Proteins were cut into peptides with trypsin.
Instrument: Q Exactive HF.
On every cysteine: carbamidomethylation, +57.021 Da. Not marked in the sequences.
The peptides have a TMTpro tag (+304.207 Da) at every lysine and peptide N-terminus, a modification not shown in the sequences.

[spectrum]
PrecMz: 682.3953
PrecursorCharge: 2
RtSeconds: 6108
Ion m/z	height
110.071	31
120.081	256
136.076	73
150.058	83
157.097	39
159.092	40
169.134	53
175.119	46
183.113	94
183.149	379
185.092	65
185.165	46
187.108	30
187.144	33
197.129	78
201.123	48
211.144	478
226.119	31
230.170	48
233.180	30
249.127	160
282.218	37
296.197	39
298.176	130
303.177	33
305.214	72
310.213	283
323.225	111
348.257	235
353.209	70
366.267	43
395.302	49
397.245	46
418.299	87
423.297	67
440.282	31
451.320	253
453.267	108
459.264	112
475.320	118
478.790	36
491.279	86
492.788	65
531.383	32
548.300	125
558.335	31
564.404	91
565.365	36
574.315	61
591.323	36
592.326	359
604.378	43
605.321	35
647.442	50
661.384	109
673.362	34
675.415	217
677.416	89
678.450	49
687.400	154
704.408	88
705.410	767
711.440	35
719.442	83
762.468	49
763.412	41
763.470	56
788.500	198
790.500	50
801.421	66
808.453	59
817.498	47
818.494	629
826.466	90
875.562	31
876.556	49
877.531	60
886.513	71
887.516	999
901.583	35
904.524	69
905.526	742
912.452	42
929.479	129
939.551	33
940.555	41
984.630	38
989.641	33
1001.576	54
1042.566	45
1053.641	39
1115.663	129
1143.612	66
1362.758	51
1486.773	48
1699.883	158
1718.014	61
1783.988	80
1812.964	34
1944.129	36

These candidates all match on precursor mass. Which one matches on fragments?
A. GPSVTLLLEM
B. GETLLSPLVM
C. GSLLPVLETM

Answer: B
b and y ion matches: 1 for A, 9 for B and 2 for C.

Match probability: 0.99
Peaks accounted for: 150.06 y1 | 249.13 y2 | 298.18 int. LSP | 305.21 whole tag | 310.21 int. PLV | 397.25 int. SPLV | 459.26 y4 | 491.28 b2 | 574.32 b3-H2O | 592.33 b3 | 677.42 a4 | 687.40 b4-H2O | 705.41 b4 | 790.50 a5 | 818.49 b5 | 877.53 a6 | 887.52 b6-H2O | 905.53 b6 | 1115.66 b8